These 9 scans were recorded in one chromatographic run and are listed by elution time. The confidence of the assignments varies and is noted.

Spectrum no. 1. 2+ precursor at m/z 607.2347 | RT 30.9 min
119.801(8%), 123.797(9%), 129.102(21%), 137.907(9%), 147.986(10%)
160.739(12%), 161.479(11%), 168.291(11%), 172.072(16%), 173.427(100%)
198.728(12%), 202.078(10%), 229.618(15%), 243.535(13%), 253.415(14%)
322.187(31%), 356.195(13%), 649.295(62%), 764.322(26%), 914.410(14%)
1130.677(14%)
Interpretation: NGMM[+15.9949]DPDDFR
Assignment confidence: 0.65
Alternatives: NGM[+15.9949]MDPDDFR, 0.25
Positional isomers that this scan does not fully resolve.
Observed mass: 1212.455 Da
What each peak is for the leading candidate: y2 at 322.187, y5 at 649.295, y6 at 764.322, b2 at 172.072

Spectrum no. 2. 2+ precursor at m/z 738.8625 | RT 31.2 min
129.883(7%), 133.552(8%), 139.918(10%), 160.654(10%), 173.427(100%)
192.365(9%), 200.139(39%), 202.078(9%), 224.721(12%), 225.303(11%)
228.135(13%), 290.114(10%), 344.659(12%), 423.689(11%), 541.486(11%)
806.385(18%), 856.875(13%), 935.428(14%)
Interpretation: NLSNLEGTEADSVK
Assignment confidence: 0.60
Observed mass: 1475.710 Da
What each peak is: y8 at 806.385, y9 at 935.428, b2 at 228.135, a2 at 200.139

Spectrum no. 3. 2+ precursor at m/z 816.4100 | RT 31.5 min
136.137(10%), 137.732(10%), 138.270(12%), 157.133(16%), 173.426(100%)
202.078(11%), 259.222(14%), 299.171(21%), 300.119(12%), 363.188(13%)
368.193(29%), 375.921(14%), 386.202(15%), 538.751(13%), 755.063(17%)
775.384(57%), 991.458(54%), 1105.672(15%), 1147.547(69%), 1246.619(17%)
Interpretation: AINSVGVSEPSDISEK
Assignment confidence: 0.90
Modified residues: none | Observed mass: 1630.805 Da
What each peak is: y3 at 363.188, y7 at 775.384, y9 at 991.458, y11 at 1147.547, y12 at 1246.619, b3 at 299.171, b4 at 386.202, b4-H2O at 368.193, a2 at 157.133, PSD internal at 300.119

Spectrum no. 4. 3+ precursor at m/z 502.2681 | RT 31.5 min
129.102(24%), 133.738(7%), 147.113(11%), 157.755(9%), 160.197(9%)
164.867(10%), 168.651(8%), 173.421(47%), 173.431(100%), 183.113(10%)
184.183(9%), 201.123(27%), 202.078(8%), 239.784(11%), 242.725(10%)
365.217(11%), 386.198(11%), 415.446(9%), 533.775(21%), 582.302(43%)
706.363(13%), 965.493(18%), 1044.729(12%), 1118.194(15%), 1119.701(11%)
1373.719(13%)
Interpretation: EVIPTDKEEVAFK
Assignment confidence: 0.90
Modified residues: none | Protein: Malate dehydrogenase (LOC106577388, A0ABM3DG60) | Organism: Salmo salar | Observed mass: 1503.782 Da
What each peak is: y1 at 147.113, y3 at 365.217, y3^2+ at 183.113, y8 at 965.493, y9^2+ at 533.775, y10^2+ at 582.302, y1-H2O at 129.102, a2 at 201.123

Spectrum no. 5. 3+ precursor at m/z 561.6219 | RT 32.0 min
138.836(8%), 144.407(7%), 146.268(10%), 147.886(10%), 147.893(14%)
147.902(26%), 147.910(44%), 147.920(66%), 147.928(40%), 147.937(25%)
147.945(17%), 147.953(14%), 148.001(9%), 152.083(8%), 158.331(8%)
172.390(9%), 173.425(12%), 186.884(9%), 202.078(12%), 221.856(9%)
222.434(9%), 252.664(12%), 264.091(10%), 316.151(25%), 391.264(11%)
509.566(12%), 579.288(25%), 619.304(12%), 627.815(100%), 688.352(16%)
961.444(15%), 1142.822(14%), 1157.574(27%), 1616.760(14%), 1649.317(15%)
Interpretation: ISDLPPVSADHVGGYR
Assignment confidence: 0.90
Modified residues: none | Observed mass: 1681.844 Da
What each peak is: y6 at 688.352, y9 at 961.444, y11 at 1157.574, y11^2+ at 579.288, y12^2+ at 627.815, b3 at 316.151, y12-NH3^2+ at 619.304

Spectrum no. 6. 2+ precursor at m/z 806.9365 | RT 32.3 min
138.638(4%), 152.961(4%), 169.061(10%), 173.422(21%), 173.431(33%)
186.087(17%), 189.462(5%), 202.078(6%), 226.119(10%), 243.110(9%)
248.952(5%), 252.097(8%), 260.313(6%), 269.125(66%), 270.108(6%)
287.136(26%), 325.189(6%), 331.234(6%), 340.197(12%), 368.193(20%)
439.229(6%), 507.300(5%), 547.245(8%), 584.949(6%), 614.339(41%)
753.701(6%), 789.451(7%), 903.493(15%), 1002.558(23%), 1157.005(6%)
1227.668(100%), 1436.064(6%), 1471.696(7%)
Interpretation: GQTVPQVNNSVSALAK
Assignment confidence: 0.90
Modified residues: none | Observed mass: 1611.858 Da
What each peak is: y3 at 331.234, y8 at 789.451, y9 at 903.493, y10 at 1002.558, y12 at 1227.668, y12^2+ at 614.339, b2 at 186.087, b3 at 287.136, b2-NH3 at 169.061, b3-H2O at 269.125, b3-NH3 at 270.108, b4-H2O at 368.193, PQ internal at 226.119, VPQ internal at 325.189, PQVN internal at 439.229

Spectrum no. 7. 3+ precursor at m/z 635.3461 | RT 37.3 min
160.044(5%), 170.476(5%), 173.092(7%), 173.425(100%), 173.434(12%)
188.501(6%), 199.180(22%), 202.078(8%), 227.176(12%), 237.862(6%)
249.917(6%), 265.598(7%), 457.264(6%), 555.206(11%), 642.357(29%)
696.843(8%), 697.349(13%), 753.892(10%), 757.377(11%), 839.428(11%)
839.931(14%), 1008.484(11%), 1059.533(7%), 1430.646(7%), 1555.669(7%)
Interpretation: LITAIGEVVNHDPVVGDR
Assignment confidence: 0.90
Modified residues: none | Protein: Alpha-1,4 glucan phosphorylase (pygma, A0A1S3L2W8) | Organism: Salmo salar | Observed mass: 1903.016 Da
What each peak is: y6 at 642.357, y7 at 757.377, y9 at 1008.484, y13^2+ at 696.843, y16^2+ at 839.428, b2 at 227.176, a2 at 199.180, y13^2+ 13C at 697.349, y16^2+ 13C at 839.931

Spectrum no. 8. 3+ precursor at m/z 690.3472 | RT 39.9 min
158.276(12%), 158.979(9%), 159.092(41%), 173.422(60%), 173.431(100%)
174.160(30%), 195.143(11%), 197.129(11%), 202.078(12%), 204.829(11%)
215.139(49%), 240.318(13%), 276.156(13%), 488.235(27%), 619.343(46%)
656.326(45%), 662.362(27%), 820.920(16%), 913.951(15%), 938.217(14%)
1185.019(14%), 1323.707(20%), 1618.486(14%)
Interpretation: EIWGMEPSLEKIPAPDEK
Assignment confidence: 0.90
Modified residues: none | Protein: Alpha-1,4 glucan phosphorylase (pygma, A0A1S3L2W8) | Organism: Salmo salar | Observed mass: 2068.020 Da
What each peak is: y2 at 276.156, y4 at 488.235, y6 at 656.326, y12 at 1323.707, y12^2+ at 662.362, y15^2+ at 820.920, y16^2+ at 913.951, a2 at 215.139, immonium W at 159.092

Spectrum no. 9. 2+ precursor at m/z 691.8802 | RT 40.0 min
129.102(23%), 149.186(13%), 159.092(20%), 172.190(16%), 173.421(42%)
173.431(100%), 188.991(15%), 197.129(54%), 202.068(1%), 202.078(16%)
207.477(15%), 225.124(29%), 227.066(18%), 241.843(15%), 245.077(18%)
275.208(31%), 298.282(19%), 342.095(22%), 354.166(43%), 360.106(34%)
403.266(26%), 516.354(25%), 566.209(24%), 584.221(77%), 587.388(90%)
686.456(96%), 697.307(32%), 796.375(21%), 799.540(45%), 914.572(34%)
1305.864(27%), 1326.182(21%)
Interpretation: [-17.0265]-QLEDDLVALQKK
Assignment confidence: 0.99
Modified residues: cyclisation to pyroglutamate on the N-terminus | Observed mass: 1381.746 Da
What each peak is: y2 at 275.208, y3 at 403.266, y4 at 516.354, y5 at 587.388, y6 at 686.456, y7 at 799.540, y8 at 914.572, b2 at 225.124, b3 at 354.166, b5 at 584.221, b6 at 697.307, b7 at 796.375, y1-H2O at 129.102, b5-H2O at 566.209, a2 at 197.129, ED-H2O internal at 227.066, ED internal at 245.077, EDD-H2O internal at 342.095, EDD internal at 360.106

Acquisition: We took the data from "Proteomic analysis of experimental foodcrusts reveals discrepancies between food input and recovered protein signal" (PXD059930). Foodcrust extracted in 6 M GuHCl, reduced/alkylated (TCEP/CAA), SP3 bead clean-up, trypsin digestion, C18 ZipTip desalting; nanoLC C18 on Orbitrap Fusion, positive mode DDA top12, HCD. Protein digestion was performed with trypsin. Run on Orbitrap Fusion, fragmented with HCD.